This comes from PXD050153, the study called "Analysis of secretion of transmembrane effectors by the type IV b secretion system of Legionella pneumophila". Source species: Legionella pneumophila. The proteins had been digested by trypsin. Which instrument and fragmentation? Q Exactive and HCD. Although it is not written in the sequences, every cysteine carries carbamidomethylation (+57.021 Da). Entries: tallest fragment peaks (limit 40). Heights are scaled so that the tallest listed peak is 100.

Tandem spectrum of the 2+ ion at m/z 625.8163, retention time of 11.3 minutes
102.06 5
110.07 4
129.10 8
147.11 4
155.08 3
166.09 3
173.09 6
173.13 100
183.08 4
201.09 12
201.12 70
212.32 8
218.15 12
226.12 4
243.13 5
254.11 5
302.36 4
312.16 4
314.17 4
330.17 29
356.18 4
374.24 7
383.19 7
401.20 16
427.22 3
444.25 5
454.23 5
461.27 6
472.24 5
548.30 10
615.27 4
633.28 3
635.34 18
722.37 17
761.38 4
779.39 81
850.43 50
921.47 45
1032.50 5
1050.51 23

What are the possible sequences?
SLQ[Deamidated]AAGSSSSGVAK, probability 99%

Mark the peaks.
129.10  y1-H2O
147.11  y1
173.09  internal Q[Deamidated]A-CO
173.13  a2
201.09  internal Q[Deamidated]A
201.12  b2
218.15  y2
243.13  internal LQ[Deamidated]
312.16  b3-H2O
314.17  internal LQ[Deamidated]A
330.17  b3
374.24  y4
383.19  b4-H2O
401.20  b4
444.25  y5-NH3
454.23  b5-H2O
461.27  y5
472.24  b5
548.30  y6
635.34  y7
722.37  y8
761.38  y9-H2O
779.39  y9
850.43  y10
921.47  y11
1032.50  y12-H2O
1050.51  y12

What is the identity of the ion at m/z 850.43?
It is y10 at m/z 850.43: the last 10 residues (AGSSSSGVAK), charge 1+.

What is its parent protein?
Type IVB secretion system protein DotA (dotA, A0AAN5SZI3), residues 166 to 179.

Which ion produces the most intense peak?
The annotation at m/z 173.13 is a2, which stands for the first 2 residues (SL), charge 1+, minus CO.

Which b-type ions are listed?
b2, b3, b4 and b5.